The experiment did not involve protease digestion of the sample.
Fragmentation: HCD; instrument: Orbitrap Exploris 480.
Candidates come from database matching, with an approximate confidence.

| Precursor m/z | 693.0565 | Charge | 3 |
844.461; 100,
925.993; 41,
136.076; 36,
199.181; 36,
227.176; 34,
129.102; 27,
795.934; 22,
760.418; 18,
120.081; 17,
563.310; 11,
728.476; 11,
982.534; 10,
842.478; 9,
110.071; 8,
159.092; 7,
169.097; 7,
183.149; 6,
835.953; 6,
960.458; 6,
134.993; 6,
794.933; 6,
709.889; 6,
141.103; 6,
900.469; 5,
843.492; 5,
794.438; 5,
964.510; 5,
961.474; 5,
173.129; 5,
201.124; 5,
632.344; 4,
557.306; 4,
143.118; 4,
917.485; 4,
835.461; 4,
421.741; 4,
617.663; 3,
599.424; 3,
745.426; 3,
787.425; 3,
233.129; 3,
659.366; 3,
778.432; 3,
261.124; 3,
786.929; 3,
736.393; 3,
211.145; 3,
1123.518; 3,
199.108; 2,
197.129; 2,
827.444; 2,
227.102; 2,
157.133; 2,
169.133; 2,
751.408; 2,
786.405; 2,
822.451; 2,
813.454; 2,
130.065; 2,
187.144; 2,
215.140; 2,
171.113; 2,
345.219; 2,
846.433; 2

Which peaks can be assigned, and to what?
y5 = 599.424, y7 = 843.492, y12 2+ = 709.889, y14 2+ = 795.934, y15 2+ = 844.461, y15 3+ = 563.310, y16 2+ = 925.993, y16 3+ = 617.663, y17 2+ = 982.534, b2 = 227.176, b7 = 760.418, y13-H2O 2+ = 751.408, y14-H2O 2+ = 786.929, y14-NH3 2+ = 787.425, y15-H2O 2+ = 835.461, y15-NH3 2+ = 835.953, y16-NH3 2+ = 917.485, a2 = 199.181, int(PA-CO) = 141.103, int(PA) = 169.097, int(YP-CO) = 233.129, int(YP) = 261.124, imm F = 120.081, imm Y = 136.076

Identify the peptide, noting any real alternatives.
ILYPATTGRNFDEILRVV
Conf.: 90%
Not ruled out: none